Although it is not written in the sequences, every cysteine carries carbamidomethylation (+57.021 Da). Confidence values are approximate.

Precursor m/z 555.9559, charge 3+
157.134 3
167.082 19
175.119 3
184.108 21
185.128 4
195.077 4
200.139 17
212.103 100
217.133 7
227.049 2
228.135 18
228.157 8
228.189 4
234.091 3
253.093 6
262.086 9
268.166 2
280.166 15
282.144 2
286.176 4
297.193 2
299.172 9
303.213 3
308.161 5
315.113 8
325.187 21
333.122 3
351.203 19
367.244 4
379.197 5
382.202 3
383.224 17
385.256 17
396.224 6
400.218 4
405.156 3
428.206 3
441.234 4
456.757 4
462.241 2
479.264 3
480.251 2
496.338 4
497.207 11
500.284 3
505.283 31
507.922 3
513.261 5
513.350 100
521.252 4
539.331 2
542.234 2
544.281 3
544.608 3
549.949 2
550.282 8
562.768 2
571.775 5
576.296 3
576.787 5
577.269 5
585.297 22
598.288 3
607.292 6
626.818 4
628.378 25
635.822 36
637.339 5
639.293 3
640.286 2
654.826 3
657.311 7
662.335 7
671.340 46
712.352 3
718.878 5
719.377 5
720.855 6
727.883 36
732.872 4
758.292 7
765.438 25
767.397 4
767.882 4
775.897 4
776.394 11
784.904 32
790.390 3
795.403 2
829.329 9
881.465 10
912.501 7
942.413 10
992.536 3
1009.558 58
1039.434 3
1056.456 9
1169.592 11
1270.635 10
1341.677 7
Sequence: PNLATCPFHDPLRK
ID confidence: firm
Other candidates: none
Molecular formula: C74H116N22O20S
Monoisotopic mass: 1664.8457 Da
Error: +0.1 ppm
Explained intensity: 75%
Bonds covered: 11 of 13
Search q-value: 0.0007
Protein's organism: Equus caballus
Neutral mass: 1664.846 Da
Peptide ends: one end was not made by the enzyme
Order taken from the database: P11-L12, R13-K14
Interpreted peaks: 513.35 is y4; 212.10 is b2; 1009.56 is y8; 671.34 is y11²⁺; 635.82 is y10²⁺; 727.88 is y12²⁺; 784.90 is y13²⁺; 505.28 is y8²⁺; 765.44 is y6; 628.38 is y5; 585.30 is y9²⁺; 325.19 is b3; 184.11 is a2; 228.14 is int(NL); 200.14 is y3-NH3²⁺; 383.22 is y6²⁺; 776.39 is y13-NH3²⁺; 1169.59 is y9; 1270.64 is y10; 262.09 is int(TC); 299.17 is int(NLA); 550.28 is prec-NH3³⁺; 315.11 is int(ATC-H2O); 662.34 is y11-H2O²⁺; 912.50 is y7; 1341.68 is y11; 396.22 is b4; 253.09 is int(HD); 719.38 is y12-H2O²⁺ 13C; 576.79 is y9-NH3²⁺; 718.88 is y12-H2O²⁺; 379.20 is b4-NH3; 308.16 is b3-NH3; 775.90 is y13-H2O²⁺; 195.08 is b2-NH3; 185.13 is int(LA); 286.18 is int(LAT); 367.24 is int(PLR); 626.82 is y10-H2O²⁺; 456.76 is y7²⁺; 400.22 is int(NLAT); 234.09 is int(TC-CO); 303.21 is y2; 992.54 is y8-NH3; 333.12 is int(ATC); 576.30 is y9-H2O²⁺; 639.29 is b6-H2O; 479.26 is b5-H2O; 157.13 is int(LA-CO); 549.95 is prec-H2O³⁺; 268.17 is int(LAT-H2O); 297.19 is a3

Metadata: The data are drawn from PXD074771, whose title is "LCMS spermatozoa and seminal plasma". The sample was obtained from Equus caballus. Experimental condition: material: seminal plasma. Digestion of the proteins employed trypsin. Recorded with HCD fragmentation (instrument: Q Exactive HF).